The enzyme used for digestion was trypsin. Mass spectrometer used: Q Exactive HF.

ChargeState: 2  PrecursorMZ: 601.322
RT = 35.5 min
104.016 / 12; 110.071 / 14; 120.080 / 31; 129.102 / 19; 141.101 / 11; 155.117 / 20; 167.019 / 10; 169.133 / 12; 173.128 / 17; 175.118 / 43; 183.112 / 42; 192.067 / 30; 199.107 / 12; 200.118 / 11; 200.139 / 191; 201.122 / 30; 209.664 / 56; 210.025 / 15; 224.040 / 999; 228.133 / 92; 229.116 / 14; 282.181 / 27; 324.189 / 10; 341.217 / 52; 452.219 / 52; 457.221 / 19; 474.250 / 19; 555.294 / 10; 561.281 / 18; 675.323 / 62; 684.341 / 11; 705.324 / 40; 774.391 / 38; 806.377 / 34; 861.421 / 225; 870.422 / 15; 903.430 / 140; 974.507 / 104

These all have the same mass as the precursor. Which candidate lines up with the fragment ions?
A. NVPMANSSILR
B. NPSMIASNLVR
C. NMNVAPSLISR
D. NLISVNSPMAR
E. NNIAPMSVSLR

Option D. The matched b and y ions number 1 for A, 1 for B, 1 for C, 9 for D and 1 for E.

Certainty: 99%
Assigned peaks: 175.118 y1, 200.139 a2, 228.133 b2, 324.189 b3-NH3, 341.217 b3, 457.221 y4-NH3, 474.250 y4, 561.281 y5, 675.323 y6, 774.391 y7, 861.421 y8, 974.507 y9